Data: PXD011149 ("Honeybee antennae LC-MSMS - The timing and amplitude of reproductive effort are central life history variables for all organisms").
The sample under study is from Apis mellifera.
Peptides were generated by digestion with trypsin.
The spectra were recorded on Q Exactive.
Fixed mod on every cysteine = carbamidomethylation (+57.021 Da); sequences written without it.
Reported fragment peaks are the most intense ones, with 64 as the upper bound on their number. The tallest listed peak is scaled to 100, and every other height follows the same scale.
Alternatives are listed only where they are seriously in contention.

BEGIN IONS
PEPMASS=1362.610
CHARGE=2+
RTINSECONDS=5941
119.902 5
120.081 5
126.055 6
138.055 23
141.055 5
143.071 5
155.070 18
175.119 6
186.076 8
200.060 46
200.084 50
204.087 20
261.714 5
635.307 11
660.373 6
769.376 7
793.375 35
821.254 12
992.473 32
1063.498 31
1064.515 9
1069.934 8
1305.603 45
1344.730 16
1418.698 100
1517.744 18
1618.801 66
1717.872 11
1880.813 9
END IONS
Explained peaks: 175.12 y_1 +R | 635.31 y_7 | 793.38 y_9 +GT | 992.47 y_11 +AQ | 1063.50 y_12 +A | 1305.60 y_14 +NQ | 1418.70 y_15 +L | 1517.74 y_16 +V | 1618.80 y_17 +T | 1717.87 y_18 +V | 821.25 b_7
Likeliest peptide: DDSEMNEWVTVLNQAAQGTSGAGTSR (confidence 0.90)
Modifications: none
Formula: C110H174N34O45S